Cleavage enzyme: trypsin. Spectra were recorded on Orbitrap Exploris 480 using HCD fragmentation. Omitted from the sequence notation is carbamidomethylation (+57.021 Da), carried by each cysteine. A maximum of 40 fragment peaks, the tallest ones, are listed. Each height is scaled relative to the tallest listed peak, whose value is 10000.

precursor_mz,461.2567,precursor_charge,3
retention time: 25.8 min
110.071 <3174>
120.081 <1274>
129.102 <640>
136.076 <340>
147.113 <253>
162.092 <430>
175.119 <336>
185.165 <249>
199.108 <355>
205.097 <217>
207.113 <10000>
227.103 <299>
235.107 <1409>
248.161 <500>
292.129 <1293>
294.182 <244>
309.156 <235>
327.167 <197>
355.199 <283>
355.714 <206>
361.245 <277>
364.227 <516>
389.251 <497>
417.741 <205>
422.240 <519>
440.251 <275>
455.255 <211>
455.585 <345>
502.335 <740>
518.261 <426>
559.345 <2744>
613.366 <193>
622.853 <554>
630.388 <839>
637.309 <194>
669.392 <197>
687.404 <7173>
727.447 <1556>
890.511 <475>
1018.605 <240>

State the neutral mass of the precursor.
Subtract 1.00728 from the m/z and multiply the result by 3: 1380.748 Da.

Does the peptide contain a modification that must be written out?
The answer is no.

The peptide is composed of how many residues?
11 amino acid residues.

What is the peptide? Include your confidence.
#1 HPEKYPQLTIR - 99%

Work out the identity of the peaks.
110.071: imm H, 727.447: y6+, 630.388: y5+, 502.335: y4+, 622.853: y10++, 364.227: y6++, 389.251: y3+, 890.511: y7+, 518.261: int. PEKY, 455.585: parent-NH3+++, 136.076: imm Y, 175.119: y1+, 355.199: int. PEK, 440.251: int. PQLT, 1018.605: y8+, 455.255: parent-H2O+++, 355.714: y6-NH3++, 637.309: b5-H2O+, 613.366: y5-NH3+

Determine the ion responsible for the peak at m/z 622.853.
The identity of the m/z 622.853 peak is y10++: the last 10 residues (PEKYPQLTIR), charge 2+.

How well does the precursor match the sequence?
From the calculated m/z, 461.2577, an error of -2.2 ppm follows.

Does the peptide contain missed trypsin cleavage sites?
After K4; 1 in total.